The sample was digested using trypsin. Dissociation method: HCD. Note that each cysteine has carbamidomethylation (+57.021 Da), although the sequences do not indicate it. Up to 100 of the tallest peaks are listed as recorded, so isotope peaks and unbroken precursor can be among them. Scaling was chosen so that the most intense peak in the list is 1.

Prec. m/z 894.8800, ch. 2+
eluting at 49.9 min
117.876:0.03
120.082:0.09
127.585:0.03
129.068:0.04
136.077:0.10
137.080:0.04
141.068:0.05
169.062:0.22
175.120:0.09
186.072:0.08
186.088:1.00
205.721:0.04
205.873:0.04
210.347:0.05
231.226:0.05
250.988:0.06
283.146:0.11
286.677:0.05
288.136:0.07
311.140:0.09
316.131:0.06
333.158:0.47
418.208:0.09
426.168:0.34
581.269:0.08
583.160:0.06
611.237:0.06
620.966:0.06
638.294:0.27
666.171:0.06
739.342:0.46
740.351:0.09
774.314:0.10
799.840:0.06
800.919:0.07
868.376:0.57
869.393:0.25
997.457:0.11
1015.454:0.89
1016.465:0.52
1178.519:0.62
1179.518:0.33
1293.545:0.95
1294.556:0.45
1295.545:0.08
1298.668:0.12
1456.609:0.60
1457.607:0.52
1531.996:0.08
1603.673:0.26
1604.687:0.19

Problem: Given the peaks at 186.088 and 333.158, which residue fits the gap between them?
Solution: Gap of 147.070 observed, consistent with residue mass 147.068 for phenylalanine (F).

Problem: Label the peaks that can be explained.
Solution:
120.08,F immonium
136.08,Y immonium
169.06,b2-NH3+
175.12,y1+
186.09,b2+
283.15,int(FY-CO)
311.14,int(FY)
316.13,b3-NH3+
333.16,b3+
418.21,y3+
426.17,int(FYD)
581.27,y4+
638.29,y5+
739.34,y6+
740.35,y6+ iso1
774.31,b6+
868.38,y7+
1015.45,y8+
1016.47,y8+ iso1
1178.52,y9+
1179.52,y9+ iso1
1293.55,y10+
1294.56,y10+ iso1
1456.61,y11+
1457.61,y11+ iso1
1603.67,y12+
1604.69,y12+ iso1

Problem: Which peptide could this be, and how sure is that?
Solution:
1. GQFYDYFETGYNER (prob. 0.99)